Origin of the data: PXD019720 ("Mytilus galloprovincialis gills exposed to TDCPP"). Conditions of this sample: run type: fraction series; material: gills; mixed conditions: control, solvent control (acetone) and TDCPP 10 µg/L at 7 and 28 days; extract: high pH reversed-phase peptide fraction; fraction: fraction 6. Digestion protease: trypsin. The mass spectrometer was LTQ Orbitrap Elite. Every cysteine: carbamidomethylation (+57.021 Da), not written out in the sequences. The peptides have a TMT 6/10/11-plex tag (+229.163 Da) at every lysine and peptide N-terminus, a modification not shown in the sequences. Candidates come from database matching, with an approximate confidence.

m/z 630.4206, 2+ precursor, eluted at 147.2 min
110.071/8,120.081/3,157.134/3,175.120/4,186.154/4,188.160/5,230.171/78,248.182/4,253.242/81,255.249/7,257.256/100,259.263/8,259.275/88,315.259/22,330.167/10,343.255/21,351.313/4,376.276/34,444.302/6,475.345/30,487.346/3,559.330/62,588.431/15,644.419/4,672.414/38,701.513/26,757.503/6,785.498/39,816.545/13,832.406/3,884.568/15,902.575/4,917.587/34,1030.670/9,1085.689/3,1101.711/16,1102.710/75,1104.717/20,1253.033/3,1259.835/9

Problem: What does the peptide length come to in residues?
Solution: The peptide has 7 residues.

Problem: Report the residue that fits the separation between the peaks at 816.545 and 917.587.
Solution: Observed difference: 101.042. Matching residue: threonine (T). Residue mass: 101.048.

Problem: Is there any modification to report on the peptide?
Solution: Nope.

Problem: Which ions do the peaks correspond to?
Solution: 230.171 (intact tag), 315.259 (a1), 330.167 (int. TDL), 343.255 (b1), 376.276 (y1), 444.302 (b2), 475.345 (y2), 559.330 (b3), 588.431 (y3), 644.419 (a4), 672.414 (b4), 701.513 (y4), 757.503 (a5), 785.498 (b5), 816.545 (y5), 884.568 (b6), 917.587 (y6), 1259.835 (prec)

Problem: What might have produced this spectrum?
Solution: ITDLIVK
Confidence: fairly confident, 90%

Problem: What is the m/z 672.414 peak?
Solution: The ion b4 gives the peak at m/z 672.414; it corresponds to the first 4 residues (ITDL), charge 1+.

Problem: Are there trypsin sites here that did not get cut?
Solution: None present.